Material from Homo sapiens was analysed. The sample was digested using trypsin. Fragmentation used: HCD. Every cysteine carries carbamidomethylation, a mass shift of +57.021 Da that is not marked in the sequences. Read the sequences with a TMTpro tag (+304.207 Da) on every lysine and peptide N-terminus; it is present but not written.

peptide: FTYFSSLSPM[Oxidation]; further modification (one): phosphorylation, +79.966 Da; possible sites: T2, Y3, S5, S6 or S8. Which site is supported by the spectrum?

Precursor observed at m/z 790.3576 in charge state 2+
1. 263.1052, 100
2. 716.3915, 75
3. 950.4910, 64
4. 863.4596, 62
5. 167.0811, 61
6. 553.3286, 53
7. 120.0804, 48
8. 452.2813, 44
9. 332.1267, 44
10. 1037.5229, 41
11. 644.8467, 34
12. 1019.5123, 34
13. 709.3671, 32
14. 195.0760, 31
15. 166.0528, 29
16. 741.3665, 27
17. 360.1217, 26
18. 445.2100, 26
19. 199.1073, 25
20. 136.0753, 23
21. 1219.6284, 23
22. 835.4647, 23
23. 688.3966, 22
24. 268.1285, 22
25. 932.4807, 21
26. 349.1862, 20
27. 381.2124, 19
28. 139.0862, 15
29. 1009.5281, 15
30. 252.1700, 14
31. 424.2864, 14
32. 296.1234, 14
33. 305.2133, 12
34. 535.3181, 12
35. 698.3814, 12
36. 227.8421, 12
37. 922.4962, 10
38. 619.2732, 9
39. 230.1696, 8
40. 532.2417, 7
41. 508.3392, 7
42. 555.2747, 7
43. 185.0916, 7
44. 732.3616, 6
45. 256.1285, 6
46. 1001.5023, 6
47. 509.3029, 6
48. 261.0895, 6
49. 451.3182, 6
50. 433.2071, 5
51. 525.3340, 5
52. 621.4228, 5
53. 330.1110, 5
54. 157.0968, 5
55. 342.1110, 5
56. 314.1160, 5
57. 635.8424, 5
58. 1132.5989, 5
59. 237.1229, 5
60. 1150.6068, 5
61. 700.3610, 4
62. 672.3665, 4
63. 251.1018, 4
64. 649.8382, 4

S8 bears the modification, and the peptide is FTYFSSLS[Phospho]PM[Oxidation]. Placement on S8 fits b6 at 1037.5229 and b7 at 1150.6068; placement on S6 does not. Placement on S8 fits b5 at 950.4910, b6 at 1037.5229 and b7 at 1150.6068; placement on S5 does not. What is seen for b3 at 716.3915, b4 at 863.4596 and b5 at 950.4910 fits S8 and does not fit Y3.

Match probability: 99%
Annotated peaks:
| m/z | ion |
|---|---|
| 166.05 | y1 +M[Oxidation] |
| 263.11 | y2 +P |
| 452.28 | b1 +F |
| 553.33 | b2 +T |
| 716.39 | b3 +Y |
| 863.46 | b4 +F |
| 950.49 | b5 +S |
| 1037.52 | b6 +S |
| 1150.61 | b7 +L |
| 199.11 | y2-CH4SO |
| 332.13 | y3-H3PO4 |
| 445.21 | y4-H3PO4 |
| 532.24 | y5-H3PO4 |
| 619.27 | y6-H3PO4 |
| 535.32 | b2-H2O |
| 698.38 | b3-H2O |
| 932.48 | b5-H2O |
| 1019.51 | b6-H2O |
| 1132.60 | b7-H2O |
| 1219.63 | b8-H3PO4 |
| 424.29 | a1 |
| 525.33 | a2 |
| 688.40 | a3 |
| 835.46 | a4 |
| 922.50 | a5 |
| 1009.53 | a6 |
| 741.37 | parent-H3PO4 2+ |
| 120.08 | imm. F |
| 136.08 | imm. Y |
| 305.21 | whole tag |